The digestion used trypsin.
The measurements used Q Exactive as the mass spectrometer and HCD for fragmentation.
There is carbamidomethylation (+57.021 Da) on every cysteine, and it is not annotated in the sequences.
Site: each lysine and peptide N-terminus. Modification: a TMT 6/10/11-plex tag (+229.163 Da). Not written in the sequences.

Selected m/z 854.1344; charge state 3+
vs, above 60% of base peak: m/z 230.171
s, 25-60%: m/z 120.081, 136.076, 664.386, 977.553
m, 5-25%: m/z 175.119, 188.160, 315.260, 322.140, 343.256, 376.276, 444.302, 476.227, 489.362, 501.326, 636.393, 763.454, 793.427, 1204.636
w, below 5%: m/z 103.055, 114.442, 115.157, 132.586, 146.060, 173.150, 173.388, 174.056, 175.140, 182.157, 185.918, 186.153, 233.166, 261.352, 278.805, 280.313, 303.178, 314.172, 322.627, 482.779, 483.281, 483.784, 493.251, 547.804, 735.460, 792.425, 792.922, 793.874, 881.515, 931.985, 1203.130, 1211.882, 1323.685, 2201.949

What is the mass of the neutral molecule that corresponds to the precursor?
2559.381 Da, obtained as 3 × (m/z − 1.00728).

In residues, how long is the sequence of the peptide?
It has 17 residues.

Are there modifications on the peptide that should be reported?
Yes, it bears oxidation to kynurenine on W15.

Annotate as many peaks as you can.
- y1, 175.119
- y2, 303.178
- y3, 493.251
- y5^2+, 482.779
- y8, 1323.685
- y10^2+, 792.425
- b1, 343.256
- b2, 444.302
- b3, 501.326
- b4, 664.386
- b5, 763.454
- b7, 977.553
- y3-NH3, 476.227
- y7-H2O, 1204.636
- a1, 315.260
- a4, 636.393
- a5, 735.460
- int(VVD), 314.172
- int(TGY), 322.140
- imm F, 120.081
- imm Y, 136.076
- whole tag, 230.171
- y5^2+ iso1, 483.281
- y5^2+ iso2, 483.784
- y10^2+ iso1, 792.922

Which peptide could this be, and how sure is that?
ITGYVVDFLTEENKW[+3.9949]QR [0.90]

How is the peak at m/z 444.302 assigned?
mz=444.302; ion=b2; description=the first 2 residues (IT), charge 1+

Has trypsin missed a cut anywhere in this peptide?
The missed-cleavage count is 1, with no cut after K14.

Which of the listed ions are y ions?
y1, y2, y3, y5, y8 and y10.